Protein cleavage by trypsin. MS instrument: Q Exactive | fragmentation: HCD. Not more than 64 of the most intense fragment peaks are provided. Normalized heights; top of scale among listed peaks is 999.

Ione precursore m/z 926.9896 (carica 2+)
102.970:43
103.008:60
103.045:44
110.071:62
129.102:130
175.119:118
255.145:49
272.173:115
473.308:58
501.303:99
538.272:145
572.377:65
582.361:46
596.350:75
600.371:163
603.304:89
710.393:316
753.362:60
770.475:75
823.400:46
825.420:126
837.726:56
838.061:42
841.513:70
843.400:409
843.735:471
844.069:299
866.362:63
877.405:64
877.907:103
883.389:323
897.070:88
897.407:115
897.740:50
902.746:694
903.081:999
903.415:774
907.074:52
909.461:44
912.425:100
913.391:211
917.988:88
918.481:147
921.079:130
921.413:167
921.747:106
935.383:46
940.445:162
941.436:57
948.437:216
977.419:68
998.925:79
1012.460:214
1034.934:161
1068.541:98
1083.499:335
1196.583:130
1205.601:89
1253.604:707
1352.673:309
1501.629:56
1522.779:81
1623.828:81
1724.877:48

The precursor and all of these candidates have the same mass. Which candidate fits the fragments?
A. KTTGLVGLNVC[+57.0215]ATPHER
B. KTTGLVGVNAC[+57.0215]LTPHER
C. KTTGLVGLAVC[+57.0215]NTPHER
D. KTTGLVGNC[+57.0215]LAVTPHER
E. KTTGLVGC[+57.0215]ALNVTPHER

Choice C, KTTGLVGLAVC[+57.0215]NTPHER. Matches among the b and y ions: 12 for A, 11 for B, 16 for C, 10 for D and 10 for E.

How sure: 99%
Assigned peaks: imm(H) (110.07), y1 (175.12), a5 (473.31), b5 (501.30), y4 (538.27), a6 (572.38), b6-18 (582.36), b6 (600.37), y6 (753.36), b8 (770.48), b9 (841.51), y7 (913.39), precursor-18^2 (917.99), precursor-17^2 (918.48), y8 (1012.46), y9 (1083.50), y10 (1196.58), y11 (1253.60), y12 (1352.67), y14 (1522.78), y15 (1623.83), y16 (1724.88)